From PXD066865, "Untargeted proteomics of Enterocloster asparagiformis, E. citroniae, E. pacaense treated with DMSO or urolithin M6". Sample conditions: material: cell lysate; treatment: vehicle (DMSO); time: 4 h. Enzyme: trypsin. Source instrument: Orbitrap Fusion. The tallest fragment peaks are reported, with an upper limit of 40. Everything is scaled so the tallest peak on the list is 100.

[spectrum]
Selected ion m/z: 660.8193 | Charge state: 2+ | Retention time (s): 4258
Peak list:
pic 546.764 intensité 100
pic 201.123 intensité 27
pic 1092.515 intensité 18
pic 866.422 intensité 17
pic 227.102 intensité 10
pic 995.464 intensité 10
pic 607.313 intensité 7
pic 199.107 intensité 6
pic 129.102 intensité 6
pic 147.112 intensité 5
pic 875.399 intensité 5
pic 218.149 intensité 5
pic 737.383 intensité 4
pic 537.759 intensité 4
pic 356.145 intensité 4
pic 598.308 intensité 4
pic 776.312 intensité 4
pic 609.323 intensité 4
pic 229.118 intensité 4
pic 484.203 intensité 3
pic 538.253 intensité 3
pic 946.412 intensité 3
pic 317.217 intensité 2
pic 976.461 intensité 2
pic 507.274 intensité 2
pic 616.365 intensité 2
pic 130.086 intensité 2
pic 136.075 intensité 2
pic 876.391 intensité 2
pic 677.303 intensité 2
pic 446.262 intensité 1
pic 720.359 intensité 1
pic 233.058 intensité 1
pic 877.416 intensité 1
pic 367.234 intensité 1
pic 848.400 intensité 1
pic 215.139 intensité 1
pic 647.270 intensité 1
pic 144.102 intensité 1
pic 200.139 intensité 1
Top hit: DIPEEQYEVAK
Match confidence: very strong
Mods: none
Explained intensity: 87%
Bonds covered: 9 of 10
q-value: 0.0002
Protein's organism: Enterocloster hominis
Precursor neutral mass: 1319.624 Da
Residues the ladder does not order: D1-I2
Peak annotations:
ion	m/z
y1-H2O	129.102
y1-NH3	130.086
imm(Y)	136.075
y1	147.112
internal-PE-CO	199.107
y2-H2O	200.139
a2	201.123
y2	218.149
internal-PE	227.102
b2	229.118
y3	317.217
internal-PEE	356.145
y4	446.262
internal-PEEQ	484.203
y9-H2O++	537.759
y9-NH3++	538.253
y9++	546.764
y5	609.323
internal-PEEQY	647.270
y6-NH3	720.359
y6	737.383
internal-PEEQYE	776.312
y7	866.422
y8	995.464
y9	1092.515